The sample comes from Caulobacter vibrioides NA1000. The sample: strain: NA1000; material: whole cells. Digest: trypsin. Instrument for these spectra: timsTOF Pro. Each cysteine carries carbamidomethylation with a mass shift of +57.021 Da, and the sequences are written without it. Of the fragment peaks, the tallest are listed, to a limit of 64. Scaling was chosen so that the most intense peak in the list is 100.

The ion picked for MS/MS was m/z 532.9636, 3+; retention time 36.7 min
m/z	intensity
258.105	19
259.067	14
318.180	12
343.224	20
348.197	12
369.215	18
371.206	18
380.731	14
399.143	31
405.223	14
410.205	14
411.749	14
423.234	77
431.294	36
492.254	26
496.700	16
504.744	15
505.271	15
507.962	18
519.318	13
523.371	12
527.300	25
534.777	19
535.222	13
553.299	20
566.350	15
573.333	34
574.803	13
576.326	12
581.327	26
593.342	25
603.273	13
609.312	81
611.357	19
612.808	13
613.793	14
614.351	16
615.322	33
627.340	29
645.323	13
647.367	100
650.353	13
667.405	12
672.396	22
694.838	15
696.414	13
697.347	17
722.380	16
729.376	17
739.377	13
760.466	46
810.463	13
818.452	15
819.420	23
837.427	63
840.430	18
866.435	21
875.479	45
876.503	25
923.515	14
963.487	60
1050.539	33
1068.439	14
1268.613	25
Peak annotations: 647.367 y6, 609.312 b5, 423.234 b4, 837.427 b7, 760.466 y7, 875.479 y8, 431.294 y4, 819.420 b7-H2O, 371.206 int LAW, 614.351 y11-H2O 2+, 380.731 y7 2+, 405.223 b4-H2O, 410.205 b7-H2O 2+
Peptide candidates:
#1 HTLAWLDLDTGKVK, strong
Modifications: none
Molecular formula: C73H117N19O21
Calculated monoisotopic mass: 1595.8671 Da
Mass error: +1.1 ppm
Intensity explained: 36%
Source protein: Succinate dehydrogenase flavoprotein subunit (CCNA_03642, A0A0H3CCQ9)
Residues: 557-570
Measured neutral mass: 1595.869 Da